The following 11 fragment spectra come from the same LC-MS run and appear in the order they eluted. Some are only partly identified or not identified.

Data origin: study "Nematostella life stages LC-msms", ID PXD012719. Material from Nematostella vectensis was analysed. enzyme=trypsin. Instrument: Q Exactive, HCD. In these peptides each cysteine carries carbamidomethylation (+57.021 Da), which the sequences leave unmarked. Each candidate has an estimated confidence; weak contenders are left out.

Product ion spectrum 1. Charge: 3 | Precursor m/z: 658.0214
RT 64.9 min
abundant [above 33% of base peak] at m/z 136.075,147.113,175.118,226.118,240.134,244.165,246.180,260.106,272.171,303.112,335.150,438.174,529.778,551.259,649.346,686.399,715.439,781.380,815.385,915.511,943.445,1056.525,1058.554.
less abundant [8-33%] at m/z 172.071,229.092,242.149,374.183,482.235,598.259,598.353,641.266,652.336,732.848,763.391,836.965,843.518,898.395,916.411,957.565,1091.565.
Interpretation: GNEHITYTVNKDGIAIVK (firm)
Calculated monoisotopic mass: 1971.0425 Da
Backbone bonds with an ion: 9 of 17
Protein's organism: Nematostella vectensis
Measured neutral mass: 1971.042 Da
Ions assigned:
* 136.075 = imm(Y)
* 147.113 = y1
* 172.071 = b2
* 242.149 = int. GIA
* 246.180 = y2
* 438.174 = b4
* 551.259 = b5
* 652.336 = prec-NH3^3
* 715.439 = y7
* 843.518 = y8
* 898.395 = b8-H2O
* 916.411 = b8
* 957.565 = y9

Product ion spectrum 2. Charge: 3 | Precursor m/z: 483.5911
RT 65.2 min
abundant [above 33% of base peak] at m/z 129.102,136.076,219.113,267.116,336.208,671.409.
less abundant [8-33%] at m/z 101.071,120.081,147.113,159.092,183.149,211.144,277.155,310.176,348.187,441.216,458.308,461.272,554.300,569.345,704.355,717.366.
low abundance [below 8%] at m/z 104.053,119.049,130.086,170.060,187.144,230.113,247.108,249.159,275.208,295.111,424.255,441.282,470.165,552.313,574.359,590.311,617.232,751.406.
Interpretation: KIAQQYYLMYK (firm)
Calculated monoisotopic mass: 1447.7534 Da
Backbone bonds with an ion: 7 of 10
Protein's organism: Nematostella vectensis
Measured neutral mass: 1447.751 Da
Ions assigned:
* 101.071 = imm(Q)
* 104.053 = imm(M)
* 129.102 = y1-H2O
* 130.086 = y1-NH3
* 136.076 = imm(Y)
* 147.113 = y1
* 310.176 = y2
* 424.255 = b4-NH3
* 441.216 = y3
* 441.282 = b4
* 552.313 = b5-NH3
* 554.300 = y4
* 569.345 = b5
* 717.366 = y5

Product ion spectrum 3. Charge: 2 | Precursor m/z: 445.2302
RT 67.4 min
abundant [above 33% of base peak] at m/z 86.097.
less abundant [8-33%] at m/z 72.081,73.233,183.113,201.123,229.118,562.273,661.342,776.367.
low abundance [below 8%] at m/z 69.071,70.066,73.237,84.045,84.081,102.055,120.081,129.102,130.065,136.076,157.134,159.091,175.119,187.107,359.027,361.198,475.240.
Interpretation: IDVSNWR (firm)
Calculated monoisotopic mass: 888.4454 Da
Backbone bonds with an ion: 6 of 6
Protein's organism: Nematostella vectensis
Measured neutral mass: 888.446 Da
Ions assigned:
* 72.081 = imm(V)
* 86.097 = imm(L/I)
* 159.091 = imm(W)
* 175.119 = y1
* 187.107 = int. VS
* 201.123 = a2
* 229.118 = b2
* 361.198 = y2
* 475.240 = y3
* 562.273 = y4
* 661.342 = y5
* 776.367 = y6

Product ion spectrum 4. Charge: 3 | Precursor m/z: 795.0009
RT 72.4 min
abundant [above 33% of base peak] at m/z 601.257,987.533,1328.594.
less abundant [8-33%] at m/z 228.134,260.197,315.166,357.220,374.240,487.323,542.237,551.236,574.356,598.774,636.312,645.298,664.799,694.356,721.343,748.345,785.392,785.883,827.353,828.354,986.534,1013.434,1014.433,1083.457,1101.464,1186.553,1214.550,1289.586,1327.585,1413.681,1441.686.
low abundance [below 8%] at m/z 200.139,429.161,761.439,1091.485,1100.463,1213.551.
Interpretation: MNKTEDDEMPTDDLSDEEIR (tentative)
Measured neutral mass: 2381.981 Da
Ions assigned:
* 645.298 = y11^2
* 748.345 = y6
* 1091.485 = y9
* 1289.586 = y11

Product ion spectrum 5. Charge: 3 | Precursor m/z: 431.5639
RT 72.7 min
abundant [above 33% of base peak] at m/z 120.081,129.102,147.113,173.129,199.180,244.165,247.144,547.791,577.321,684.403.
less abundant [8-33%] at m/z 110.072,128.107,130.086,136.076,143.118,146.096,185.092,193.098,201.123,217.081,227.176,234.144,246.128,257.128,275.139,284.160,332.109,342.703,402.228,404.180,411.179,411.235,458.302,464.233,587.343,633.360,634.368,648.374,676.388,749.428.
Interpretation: VTDDLTEMLKK (good)
Calculated monoisotopic mass: 1291.6694 Da
Backbone bonds with an ion: 4 of 10
Protein's organism: Nematostella vectensis
Measured neutral mass: 1291.670 Da
Ions assigned:
* 129.102 = y1-H2O
* 130.086 = y1-NH3
* 147.113 = y1
* 173.129 = a2
* 201.123 = b2
* 332.109 = int. TDD
* 648.374 = y5
* 749.428 = y6

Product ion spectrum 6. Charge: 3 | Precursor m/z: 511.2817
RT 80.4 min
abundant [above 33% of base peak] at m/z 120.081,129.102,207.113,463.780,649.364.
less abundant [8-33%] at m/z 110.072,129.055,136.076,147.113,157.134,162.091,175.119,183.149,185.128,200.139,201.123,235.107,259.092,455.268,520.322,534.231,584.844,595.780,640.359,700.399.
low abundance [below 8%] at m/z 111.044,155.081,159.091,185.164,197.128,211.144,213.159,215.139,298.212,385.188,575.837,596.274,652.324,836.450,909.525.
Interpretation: SFEELPLSANLRR (good)
Calculated monoisotopic mass: 1530.8154 Da
Backbone bonds with an ion: 5 of 12
Protein's organism: Nematostella vectensis
Measured neutral mass: 1530.823 Da
Ions assigned:
* 120.081 = imm(F)
* 175.119 = y1
* 183.149 = int. LP-CO
* 201.123 = int. LS
* 207.113 = a2
* 211.144 = int. LP
* 235.107 = b2
* 259.092 = int. EE
* 455.268 = y8-NH3^2
* 463.780 = y8^2
* 520.322 = y9^2
* 575.837 = y10-H2O^2
* 584.844 = y10^2
* 640.359 = y11-H2O^2
* 649.364 = y11^2
* 909.525 = y8-NH3

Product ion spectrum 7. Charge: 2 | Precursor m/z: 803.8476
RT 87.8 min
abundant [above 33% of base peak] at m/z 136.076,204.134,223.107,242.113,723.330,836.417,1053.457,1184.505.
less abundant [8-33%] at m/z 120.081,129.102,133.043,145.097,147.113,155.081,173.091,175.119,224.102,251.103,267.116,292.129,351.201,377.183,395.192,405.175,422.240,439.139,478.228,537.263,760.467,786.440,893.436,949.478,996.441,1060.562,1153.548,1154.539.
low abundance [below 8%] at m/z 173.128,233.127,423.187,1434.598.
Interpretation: ATSYMGCIGEDAFGK (firm)
Calculated monoisotopic mass: 1605.6803 Da
Backbone bonds with an ion: 11 of 14
Protein's organism: Nematostella vectensis
Measured neutral mass: 1605.681 Da
Ions assigned:
* 120.081 = imm(F)
* 129.102 = y1-H2O
* 133.043 = imm(C(cam))
* 136.076 = imm(Y)
* 145.097 = a2
* 147.113 = y1
* 155.081 = b2-H2O
* 173.091 = b2
* 204.134 = y2
* 223.107 = int. SY-CO
* 242.113 = b3-H2O
* 251.103 = int. SY
* 351.201 = y3
* 395.192 = a4
* 405.175 = b4-H2O
* 422.240 = y4
* 423.187 = b4
* 537.263 = y5
* 723.330 = y7
* 836.417 = y8
* 996.441 = y9
* 1053.457 = y10
* 1184.505 = y11
* 1434.598 = y13

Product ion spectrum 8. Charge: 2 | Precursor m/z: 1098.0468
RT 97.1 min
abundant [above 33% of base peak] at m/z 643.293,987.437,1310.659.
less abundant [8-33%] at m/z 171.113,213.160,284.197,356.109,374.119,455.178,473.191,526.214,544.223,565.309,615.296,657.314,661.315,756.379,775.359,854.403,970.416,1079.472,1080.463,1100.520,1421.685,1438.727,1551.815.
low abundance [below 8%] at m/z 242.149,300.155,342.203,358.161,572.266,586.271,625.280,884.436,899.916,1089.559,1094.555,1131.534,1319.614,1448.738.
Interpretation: IVAIHDNITSPEYGIDYFK (good)
Calculated monoisotopic mass: 2194.0946 Da
Backbone bonds with an ion: 6 of 18
Protein's organism: Nematostella vectensis
Measured neutral mass: 2194.079 Da
Ions assigned:
* 213.160 = b2
* 284.197 = b3
* 572.266 = y4
* 899.916 = y15^2
* 1131.534 = y9
* 1319.614 = y11

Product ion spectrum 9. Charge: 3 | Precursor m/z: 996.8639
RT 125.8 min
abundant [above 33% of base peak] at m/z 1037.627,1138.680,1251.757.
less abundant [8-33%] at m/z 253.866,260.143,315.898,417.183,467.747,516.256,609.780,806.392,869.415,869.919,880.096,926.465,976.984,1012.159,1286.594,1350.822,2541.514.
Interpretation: VFDGNKNYYDVVSHVITPAIIAHFIR (tentative)
Measured neutral mass: 2987.570 Da
Ions assigned:
* 869.415 = b15^2
* 869.919 = b15^2 13C
* 1037.627 = y9
* 1138.680 = y10
* 1251.757 = y11
* 1350.822 = y12

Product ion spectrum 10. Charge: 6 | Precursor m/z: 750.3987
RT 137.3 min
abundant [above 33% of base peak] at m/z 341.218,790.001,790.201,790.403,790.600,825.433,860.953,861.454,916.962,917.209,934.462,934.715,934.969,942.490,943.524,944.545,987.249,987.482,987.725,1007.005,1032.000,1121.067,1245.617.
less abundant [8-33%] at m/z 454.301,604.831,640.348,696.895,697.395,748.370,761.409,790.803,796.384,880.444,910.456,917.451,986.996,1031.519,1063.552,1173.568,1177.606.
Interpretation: NLLLVPIAFTSDHIETLHELDIEYAQELAHEVGVENIRR (good)
Calculated monoisotopic mass: 4496.3340 Da
Backbone bonds with an ion: 14 of 38
Protein's organism: Nematostella vectensis
Measured neutral mass: 4496.349 Da
Ions assigned:
* 341.218 = b3
* 454.301 = b4
* 604.831 = y10^2
* 640.348 = y11^2
* 696.895 = y12^2
* 697.395 = y12^2 13C
* 761.409 = y13^2
* 825.433 = y14^2
* 860.953 = y15^2
* 861.454 = y15^2 13C
* 942.490 = y16^2
* 1007.005 = y17^2
* 1063.552 = y18^2
* 1121.067 = y19^2
* 1177.606 = y20^2
* 1245.617 = y32^3

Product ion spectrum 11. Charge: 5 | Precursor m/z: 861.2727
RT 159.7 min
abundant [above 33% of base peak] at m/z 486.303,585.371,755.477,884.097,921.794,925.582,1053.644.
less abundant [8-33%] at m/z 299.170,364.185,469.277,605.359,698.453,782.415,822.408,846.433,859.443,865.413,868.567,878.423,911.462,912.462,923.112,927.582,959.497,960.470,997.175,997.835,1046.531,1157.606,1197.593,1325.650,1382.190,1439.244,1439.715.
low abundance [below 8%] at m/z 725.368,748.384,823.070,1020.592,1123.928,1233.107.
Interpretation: KYSILKPDCGTSVLEEKPDTMAEGLLLFIQGLGLVPTLR (good)
Calculated monoisotopic mass: 4301.3055 Da
Backbone bonds with an ion: 14 of 38
Protein's organism: Nematostella vectensis
Measured neutral mass: 4301.327 Da
Ions assigned:
* 299.170 = int. IQG
* 364.185 = int. YSI
* 469.277 = y4-NH3
* 486.303 = y4
* 585.371 = y5
* 605.359 = b5
* 698.453 = y6
* 725.368 = b13^2
* 755.477 = y7
* 846.433 = b15^2
* 868.567 = y8
* 884.097 = b24^3
* 921.794 = b25^3
* 925.582 = y9
* 959.497 = b26^3
* 997.175 = b27^3
* 1053.644 = y10
* 1325.650 = b24^2
* 1382.190 = b25^2